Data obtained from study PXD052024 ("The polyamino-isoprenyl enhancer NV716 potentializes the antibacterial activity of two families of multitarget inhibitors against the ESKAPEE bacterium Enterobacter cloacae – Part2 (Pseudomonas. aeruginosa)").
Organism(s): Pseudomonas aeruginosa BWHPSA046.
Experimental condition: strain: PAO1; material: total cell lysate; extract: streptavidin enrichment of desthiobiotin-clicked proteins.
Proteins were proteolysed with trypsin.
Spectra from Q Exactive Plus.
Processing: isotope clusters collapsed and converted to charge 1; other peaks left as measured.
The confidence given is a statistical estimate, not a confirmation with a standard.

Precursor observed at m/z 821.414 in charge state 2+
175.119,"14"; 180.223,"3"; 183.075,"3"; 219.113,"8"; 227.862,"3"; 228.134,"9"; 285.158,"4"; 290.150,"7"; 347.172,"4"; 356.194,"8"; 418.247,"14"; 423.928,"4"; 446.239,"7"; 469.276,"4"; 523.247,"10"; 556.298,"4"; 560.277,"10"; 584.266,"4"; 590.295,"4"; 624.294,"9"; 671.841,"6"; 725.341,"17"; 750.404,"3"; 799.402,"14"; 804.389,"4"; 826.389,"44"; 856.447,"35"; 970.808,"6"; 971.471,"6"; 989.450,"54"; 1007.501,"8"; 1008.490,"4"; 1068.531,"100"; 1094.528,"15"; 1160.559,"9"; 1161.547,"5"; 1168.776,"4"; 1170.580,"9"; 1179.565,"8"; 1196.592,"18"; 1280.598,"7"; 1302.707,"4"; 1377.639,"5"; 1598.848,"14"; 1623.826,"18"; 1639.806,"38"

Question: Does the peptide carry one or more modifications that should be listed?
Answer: Modifications to report: none.

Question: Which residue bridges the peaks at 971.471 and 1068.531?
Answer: Gap 97.060: proline (P), residue mass 97.053.

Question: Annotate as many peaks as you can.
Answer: y1 +R 175.119; y8 856.447; y9 +D 971.471; y10 +P 1068.531; y11 +Q 1196.592; b2 +AF 219.113; b3 +A 290.150; b4 +G 347.172; b5 +V 446.239; y11-17 1179.565; a5 418.247; internal AGV 228.134; internal AGVQ 356.194

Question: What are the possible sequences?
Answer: AFAGVQPDPAVVEADR
Reliability: 0.99
Alternatives: n/a

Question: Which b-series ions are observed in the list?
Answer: b2, b3, b4 and b5.